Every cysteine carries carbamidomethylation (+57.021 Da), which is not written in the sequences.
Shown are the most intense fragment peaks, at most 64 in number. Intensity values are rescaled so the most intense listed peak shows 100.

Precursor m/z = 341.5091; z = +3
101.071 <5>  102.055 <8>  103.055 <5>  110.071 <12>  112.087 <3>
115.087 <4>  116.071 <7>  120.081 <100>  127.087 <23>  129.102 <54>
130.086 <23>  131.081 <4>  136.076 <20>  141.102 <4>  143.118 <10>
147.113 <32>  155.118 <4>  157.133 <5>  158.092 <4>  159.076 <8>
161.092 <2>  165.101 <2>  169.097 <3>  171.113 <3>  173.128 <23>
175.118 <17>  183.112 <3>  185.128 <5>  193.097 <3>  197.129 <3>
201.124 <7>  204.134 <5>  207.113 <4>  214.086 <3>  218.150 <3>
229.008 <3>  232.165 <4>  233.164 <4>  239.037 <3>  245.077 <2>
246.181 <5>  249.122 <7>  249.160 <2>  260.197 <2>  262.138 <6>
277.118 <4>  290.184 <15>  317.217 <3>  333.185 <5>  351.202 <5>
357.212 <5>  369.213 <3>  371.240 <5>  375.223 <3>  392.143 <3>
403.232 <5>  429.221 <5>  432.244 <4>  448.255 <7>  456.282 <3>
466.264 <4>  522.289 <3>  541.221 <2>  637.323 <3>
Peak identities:
- 147.113: y1 +K
- 246.181: y2 +V
- 317.217: y3 +A
- 432.244: y4 +D
- 277.118: b2 +FE
- 392.143: b3 +D
- 129.102: y1-H2O
- 130.086: y1-NH3
- 429.221: y8-H2O++
- 249.122: a2
- 102.055: immonium E
- 120.081: immonium F
Sequence: FEDAKDAVK
ID confidence: near certain
Other contenders: none
PTMs: none
Chemical formula: C45H71N11O16
Monoisotopic mass: 1021.5080 Da
Share of listed intensity explained: 45%
Order taken from the database: F1-E2, A4-K5

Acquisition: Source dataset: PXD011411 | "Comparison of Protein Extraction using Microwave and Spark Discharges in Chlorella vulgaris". Source species: Chlorella vulgaris. Digest: trypsin. Spectra from Q Exactive, fragmentation method HCD.